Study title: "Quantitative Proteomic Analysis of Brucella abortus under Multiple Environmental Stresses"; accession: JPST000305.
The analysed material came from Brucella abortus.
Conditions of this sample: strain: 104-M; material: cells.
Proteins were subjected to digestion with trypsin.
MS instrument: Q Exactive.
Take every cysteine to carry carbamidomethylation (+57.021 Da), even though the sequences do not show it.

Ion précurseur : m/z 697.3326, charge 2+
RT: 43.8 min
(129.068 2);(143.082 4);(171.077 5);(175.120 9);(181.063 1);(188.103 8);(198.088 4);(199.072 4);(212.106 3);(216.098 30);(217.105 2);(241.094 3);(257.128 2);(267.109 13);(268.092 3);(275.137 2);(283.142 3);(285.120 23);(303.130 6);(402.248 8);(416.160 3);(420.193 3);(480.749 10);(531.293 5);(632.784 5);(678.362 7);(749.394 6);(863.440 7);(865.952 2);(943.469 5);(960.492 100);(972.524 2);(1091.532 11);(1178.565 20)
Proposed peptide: NTSMPNAFEGAVR, 99%
Mods: none
Chemical formula: C58H92N18O20S
Calculated monoisotopic mass: 1392.6456 Da
Bond coverage: 9 of 12
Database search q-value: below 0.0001
Taxon: Brucella abortus
Measured neutral mass: 1392.651 Da
Residues whose order the peaks leave open: N1-T2, G10-V12
Ions assigned: 960.492 is y_9, 216.098 is b_2, 285.120 is b_3-H2O, 1178.565 is y_11, 1091.532 is y_10, 480.749 is y_9 2+, 175.120 is y_1, 188.103 is a_2, 402.248 is y_4, 863.440 is y_8, 678.362 is y_6, 749.394 is y_7, 303.130 is b_3, 943.469 is y_9-NH3, 531.293 is y_5, 199.072 is b_2-NH3, 198.088 is b_2-H2O, 416.160 is b_4-H2O, 283.142 is internal PNA, 129.068 is internal GA, 275.137 is a_3